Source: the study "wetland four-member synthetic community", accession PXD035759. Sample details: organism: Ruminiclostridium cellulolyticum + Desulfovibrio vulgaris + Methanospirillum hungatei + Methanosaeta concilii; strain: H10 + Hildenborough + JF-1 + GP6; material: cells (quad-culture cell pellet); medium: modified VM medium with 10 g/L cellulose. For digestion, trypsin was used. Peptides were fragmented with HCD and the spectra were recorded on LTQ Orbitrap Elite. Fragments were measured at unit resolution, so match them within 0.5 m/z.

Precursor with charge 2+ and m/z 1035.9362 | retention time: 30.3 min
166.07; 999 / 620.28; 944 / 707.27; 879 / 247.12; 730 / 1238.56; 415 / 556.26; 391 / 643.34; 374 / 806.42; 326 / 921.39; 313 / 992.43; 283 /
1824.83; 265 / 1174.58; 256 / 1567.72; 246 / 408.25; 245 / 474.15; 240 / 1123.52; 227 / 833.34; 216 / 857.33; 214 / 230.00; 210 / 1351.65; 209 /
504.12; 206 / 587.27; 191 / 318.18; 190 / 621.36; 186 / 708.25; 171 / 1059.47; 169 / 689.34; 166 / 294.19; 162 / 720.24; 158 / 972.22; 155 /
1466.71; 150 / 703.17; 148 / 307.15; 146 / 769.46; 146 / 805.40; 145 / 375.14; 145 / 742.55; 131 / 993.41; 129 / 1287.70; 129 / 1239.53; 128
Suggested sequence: VM(ox)AGETDIDMADVSPDNM(ox)K, 0.99
Elemental formula: C82H135N21O35S3; Calculated monoisotopic mass: 2069.8592 Da; Precursor mass error: -0.6 ppm; Bonds covered: 15 of 18; Protein's organism: Ruminiclostridium cellulolyticum; Measured neutral mass: 2069.858 Da; Residues the ladder does not order: V1-M2, P15-D16, M18-K19
What each peak is:
247.12  b2
294.19  y2
318.18  b3
375.14  b4
408.25  y3
504.12  b5
587.27  b6-18
620.28  y5
621.36  y5 M+1
689.34  y6-18
707.27  y6
708.25  y6 M+1
720.24  b7
805.40  a8
806.42  y7
833.34  b8
921.39  y8
992.43  y9
993.41  y9 M+1
1123.52  y10
1238.56  y11
1239.53  y11 M+1
1351.65  y12
1466.71  y13
1567.72  y14
1824.83  y17